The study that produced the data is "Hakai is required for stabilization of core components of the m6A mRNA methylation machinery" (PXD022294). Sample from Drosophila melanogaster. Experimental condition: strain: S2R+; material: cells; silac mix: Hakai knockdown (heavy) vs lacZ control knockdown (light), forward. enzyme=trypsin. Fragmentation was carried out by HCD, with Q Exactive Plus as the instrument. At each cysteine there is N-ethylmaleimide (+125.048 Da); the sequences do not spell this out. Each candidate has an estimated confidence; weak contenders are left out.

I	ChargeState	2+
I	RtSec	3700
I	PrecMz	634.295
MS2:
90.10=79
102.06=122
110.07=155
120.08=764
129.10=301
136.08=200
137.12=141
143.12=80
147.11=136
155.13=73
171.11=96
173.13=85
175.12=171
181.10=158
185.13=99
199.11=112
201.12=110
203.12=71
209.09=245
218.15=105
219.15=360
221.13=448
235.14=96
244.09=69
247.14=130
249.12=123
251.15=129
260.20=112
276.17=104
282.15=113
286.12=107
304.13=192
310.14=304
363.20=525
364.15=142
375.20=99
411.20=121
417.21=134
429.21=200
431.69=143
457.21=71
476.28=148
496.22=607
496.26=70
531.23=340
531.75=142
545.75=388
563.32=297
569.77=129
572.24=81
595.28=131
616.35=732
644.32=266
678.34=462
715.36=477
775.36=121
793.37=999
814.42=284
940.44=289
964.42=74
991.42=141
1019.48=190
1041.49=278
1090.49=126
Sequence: EPTFDDSISTR
Est. probability: 99%
Other candidates: none
Modifications: none
Elemental formula: C53H82N14O22
Theoretical neutral mass: 1266.5728 Da
Intensity explained: 39%
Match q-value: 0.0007
Neutral mass: 1266.575 Da
Stretches of unproven order: none
Assigned peaks: 793.37 is y7; 120.08 is Imm-F; 363.20 is y3; 678.34 is y6; 310.14 is b3-18; 563.32 is y5; 940.44 is y8; 1041.49 is y9; 209.09 is b2-18; 175.12 is y1; 476.28 is y4; 364.15 is int TFD; 569.77 is y10^2; 102.06 is a1; 775.36 is y7-18; 199.11 is a2; 276.17 is y2; 572.24 is b5-18; 457.21 is b4-18